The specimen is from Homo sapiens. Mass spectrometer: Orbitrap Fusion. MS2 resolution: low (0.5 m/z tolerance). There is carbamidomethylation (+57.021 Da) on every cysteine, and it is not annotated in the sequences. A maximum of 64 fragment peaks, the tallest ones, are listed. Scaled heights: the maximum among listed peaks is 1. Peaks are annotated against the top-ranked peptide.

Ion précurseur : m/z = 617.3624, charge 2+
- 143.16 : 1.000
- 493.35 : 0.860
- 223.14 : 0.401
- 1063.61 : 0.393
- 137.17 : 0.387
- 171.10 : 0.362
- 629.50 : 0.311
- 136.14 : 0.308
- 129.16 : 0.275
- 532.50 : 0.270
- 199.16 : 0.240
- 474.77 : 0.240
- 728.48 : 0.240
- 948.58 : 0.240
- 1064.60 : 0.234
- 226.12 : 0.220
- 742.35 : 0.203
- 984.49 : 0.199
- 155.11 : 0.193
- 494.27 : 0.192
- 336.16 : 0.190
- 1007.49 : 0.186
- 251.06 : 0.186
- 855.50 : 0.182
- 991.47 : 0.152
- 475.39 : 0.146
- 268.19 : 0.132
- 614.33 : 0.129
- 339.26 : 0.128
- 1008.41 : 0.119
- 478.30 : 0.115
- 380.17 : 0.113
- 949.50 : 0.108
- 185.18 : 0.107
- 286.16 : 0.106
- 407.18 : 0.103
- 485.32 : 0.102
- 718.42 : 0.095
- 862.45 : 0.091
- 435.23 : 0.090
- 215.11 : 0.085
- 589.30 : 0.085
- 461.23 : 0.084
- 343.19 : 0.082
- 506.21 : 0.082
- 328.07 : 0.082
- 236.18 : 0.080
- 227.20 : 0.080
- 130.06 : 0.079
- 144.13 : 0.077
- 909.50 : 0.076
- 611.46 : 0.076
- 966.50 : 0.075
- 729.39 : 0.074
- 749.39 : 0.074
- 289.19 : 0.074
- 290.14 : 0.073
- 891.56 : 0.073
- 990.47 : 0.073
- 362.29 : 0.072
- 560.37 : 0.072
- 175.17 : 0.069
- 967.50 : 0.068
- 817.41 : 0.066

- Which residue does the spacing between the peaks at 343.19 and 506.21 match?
  Taking the difference yields 163.02, in agreement with tyrosine (Y), residue mass 163.06.

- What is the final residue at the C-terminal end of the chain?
  K (lysine).

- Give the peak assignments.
  155.11,y1 +K[Label:13C(6)15N(2)]
268.19,y2 +I
493.35,y4 +PQ
629.50,y5 +K[Label:13C(6)15N(2)]
728.48,y6 +V
891.56,y7 +Y
948.58,y8 +G
1063.61,y9 +D
532.50,y9^2
171.10,b2 +AV
286.16,b3 +D
343.19,b4 +G
506.21,b5 +Y
966.50,b9
137.17,y1-H2O
611.46,y5-H2O
143.16,a2
474.77,y8^2 or b9-H2O^2
136.14,immonium Y
494.27,y4+i
729.39,y6+i
1064.60,y9+i

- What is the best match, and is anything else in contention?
  AVDGYVK[Label:13C(6)15N(2)]PQIK[Label:13C(6)15N(2)] - 99%

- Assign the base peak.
  m/z 143.16 is a2: the first 2 residues (AV), charge 1+, minus CO.

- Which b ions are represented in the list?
  b2, b3, b4, b5 and b9.